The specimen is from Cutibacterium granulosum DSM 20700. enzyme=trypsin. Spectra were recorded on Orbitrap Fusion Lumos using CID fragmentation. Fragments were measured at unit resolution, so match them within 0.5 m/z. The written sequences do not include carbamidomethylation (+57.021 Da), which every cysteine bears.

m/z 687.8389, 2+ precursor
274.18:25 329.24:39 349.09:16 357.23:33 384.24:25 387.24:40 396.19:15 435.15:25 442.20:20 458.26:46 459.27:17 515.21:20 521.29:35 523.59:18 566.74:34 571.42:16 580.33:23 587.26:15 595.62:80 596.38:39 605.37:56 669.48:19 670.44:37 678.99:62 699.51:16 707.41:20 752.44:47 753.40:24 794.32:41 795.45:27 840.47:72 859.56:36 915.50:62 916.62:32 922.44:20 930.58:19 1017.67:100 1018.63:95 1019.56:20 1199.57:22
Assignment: LAGPLQSWGDSSR selected as M+1
Match probability: 80%
Precursor neutral mass: 1373.663 Da (M+1 peak)
Peaks accounted for:
  349.09 y3
  521.29 y5
  707.41 y6
  794.32 y7
  922.44 y8
  566.74 y10++
  595.62 y11++
  580.33 b6
  1199.57 b12